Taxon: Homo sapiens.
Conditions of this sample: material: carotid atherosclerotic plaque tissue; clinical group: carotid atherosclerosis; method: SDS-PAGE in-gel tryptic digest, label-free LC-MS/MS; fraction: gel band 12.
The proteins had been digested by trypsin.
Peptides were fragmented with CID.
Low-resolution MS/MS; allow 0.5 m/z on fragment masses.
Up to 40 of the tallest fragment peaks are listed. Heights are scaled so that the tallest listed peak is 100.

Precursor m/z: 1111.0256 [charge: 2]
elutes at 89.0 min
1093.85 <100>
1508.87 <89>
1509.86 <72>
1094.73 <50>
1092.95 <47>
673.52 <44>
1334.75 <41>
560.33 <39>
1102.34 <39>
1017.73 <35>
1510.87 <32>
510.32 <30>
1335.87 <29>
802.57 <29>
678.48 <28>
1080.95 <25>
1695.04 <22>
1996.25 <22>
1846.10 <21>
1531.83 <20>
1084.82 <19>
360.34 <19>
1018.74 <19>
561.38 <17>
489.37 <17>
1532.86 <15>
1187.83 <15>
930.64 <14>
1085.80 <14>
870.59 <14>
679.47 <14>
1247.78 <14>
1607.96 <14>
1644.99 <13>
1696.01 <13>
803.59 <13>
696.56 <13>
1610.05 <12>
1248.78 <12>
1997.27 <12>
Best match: QPTVTSVC(+71.04)SETSQELAEGQR
Certainty: 90%
Chemical formula: C89H149N27O37S | Error: +1.7 ppm | Observed mass: 2220.037 Da | Stretches of unproven order: Q1-P2, T3-T5, E10-T11, G18-R20
Peak assignments: y3 (360.34) | y4 (489.37) | b5-17 (510.32) | y5 (560.33) | y5+i (561.38) | y6 (673.52) | b7-17 (696.56) | y7 (802.57) | y7+i (803.59) | b8-17 (870.59) | y8 (930.64) | y9 (1017.73) | y9+i (1018.74) | prec-18(2+) (1102.34) | y11 (1247.78) | y11+i (1248.78) | y12 (1334.75) | y12+i (1335.87) | y13 (1508.87) | y13+i (1509.86) | b14-17 (1531.83) | b14-17+i (1532.86) | y14 (1607.96) | b15-17 (1644.99) | y15 (1695.04) | y15+i (1696.01) | y18 (1996.25) | y18+i (1997.27)